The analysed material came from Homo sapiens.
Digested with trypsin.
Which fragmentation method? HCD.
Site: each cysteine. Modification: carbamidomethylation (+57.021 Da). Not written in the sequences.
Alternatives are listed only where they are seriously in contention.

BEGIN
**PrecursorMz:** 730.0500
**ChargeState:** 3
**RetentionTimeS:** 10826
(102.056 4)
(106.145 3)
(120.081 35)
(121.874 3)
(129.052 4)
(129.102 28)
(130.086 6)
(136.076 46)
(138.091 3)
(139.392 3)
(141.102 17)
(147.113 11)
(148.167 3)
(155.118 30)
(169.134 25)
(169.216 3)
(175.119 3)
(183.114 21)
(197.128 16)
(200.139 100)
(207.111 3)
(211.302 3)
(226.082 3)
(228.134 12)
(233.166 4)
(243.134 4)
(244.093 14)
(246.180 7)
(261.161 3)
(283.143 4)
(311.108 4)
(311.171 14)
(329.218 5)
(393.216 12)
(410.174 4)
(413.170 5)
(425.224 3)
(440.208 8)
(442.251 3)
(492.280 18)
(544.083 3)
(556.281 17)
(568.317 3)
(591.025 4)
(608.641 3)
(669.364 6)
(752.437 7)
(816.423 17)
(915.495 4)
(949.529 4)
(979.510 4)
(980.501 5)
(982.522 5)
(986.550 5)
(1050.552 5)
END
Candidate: NIPVNEKETLAYFIYM[Oxidation]VK
Est. probability: 0.99
Other candidates: nothing close
Chemical formula: C102H158N22O29S | Calculated mass: 2187.1286 Da | Backbone bonds with an ion: 8 of 17 | Stretches of unproven order: N1-I2, P3-A11
Peak identities: a2 200.14, immonium Y 136.08, immonium F 120.08, y1-H2O 129.10, int(PV-CO) 169.13, y4-CH4SO 492.28, y4 556.28, y6 816.42, int(PV) 197.13, int(PVN) 311.17, int(NE) 244.09, y3 393.22, b2 228.13, y1 147.11, y6-CH4SO 752.44, y2 246.18, y1-NH3 130.09, y5 669.36, y3-CH4SO 329.22, y7 979.51, int(FI-CO) 233.17, y7-CH4SO 915.50, immonium E 102.06, int(YM[Oxidation]) 311.11, int(YM[Oxidation]V) 410.17, int(FI) 261.16, int(NE-H2O) 226.08